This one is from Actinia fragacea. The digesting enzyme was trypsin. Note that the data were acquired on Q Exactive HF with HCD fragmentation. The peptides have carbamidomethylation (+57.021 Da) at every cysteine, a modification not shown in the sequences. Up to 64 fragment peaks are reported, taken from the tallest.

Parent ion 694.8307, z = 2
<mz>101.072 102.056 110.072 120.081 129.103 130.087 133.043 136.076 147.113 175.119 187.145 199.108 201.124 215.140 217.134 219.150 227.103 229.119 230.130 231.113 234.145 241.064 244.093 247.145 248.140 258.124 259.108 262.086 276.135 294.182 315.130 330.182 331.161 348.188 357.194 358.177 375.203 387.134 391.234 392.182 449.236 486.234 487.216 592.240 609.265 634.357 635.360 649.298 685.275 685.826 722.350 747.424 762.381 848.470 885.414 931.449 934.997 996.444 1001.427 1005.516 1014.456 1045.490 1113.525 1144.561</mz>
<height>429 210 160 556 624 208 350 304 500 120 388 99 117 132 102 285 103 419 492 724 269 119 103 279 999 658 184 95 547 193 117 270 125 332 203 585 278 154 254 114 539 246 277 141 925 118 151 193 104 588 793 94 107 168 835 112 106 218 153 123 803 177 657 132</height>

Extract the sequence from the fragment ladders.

The precursor at m/z 694.8307, charge 2+, has a neutral mass of 1387.647 Da.

y series from the C-terminal end, starting value H2O + H+ (19.018):
y1 147.113: +128.095 = K
y2 234.145: +87.032 = S
y3 348.188: +114.043 = N
y4 449.236: +101.048 = T
y5 609.265: +160.029 = C(+57.02)
y6 722.350: +113.085 = L/I
y7 885.414: +163.064 = Y
y8 1014.456: +129.042 = E
y9 1113.525: +99.069 = V
End of the y ladder to MH+: 275.13 = a gap (could be F + Q, or K + M(+15.99), in either order)

Start at 1.007 (a proton) and follow the b series from the N-terminus:
b2 276.135: +275.128 = a gap (could be F + Q, or K + M(+15.99), in either order)
b3 375.203: +99.068 = V

Result: [275.128 Da]VEYLCTNSK, incomplete where a mass is shown. L is written for L/I.

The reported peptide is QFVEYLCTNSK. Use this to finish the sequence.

275.128: QF, 275.127 by calculation
The whole peptide comes to 1387.644 Da, against 1387.647 measured.

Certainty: firm
Fragment assignments: 147.113: y1+ | 234.145: y2+ | 348.188: y3+ | 449.236: y4+ | 609.265: y5+ | 722.350: y6+ | 885.414: y7+ | 1014.456: y8+ | 1113.525: y9+ | 276.135: b2+ | 375.203: b3+ | 129.103: y1-H2O+ | 130.087: y1-NH3+ | 331.161: y3-NH3+ | 592.240: y5-NH3+ | 996.444: y8-H2O+ | 258.124: b2-H2O+ | 259.108: b2-NH3+ | 357.194: b3-H2O+ | 358.177: b3-NH3+ | 486.234: b4-H2O+ | 487.216: b4-NH3+ | 649.298: b5-H2O+ | 762.381: b6-H2O+ | 101.072: a1+ | 248.140: a2+ | 685.826: precursor-H2O++ | 201.124: int VE-CO | 219.150: int FV-CO | 229.119: int VE | 247.145: int FV | 262.086: int CT | 392.182: int VEY | 102.056: imm. E | 120.081: imm. F | 133.043: imm. C(cam) | 136.076: imm. Y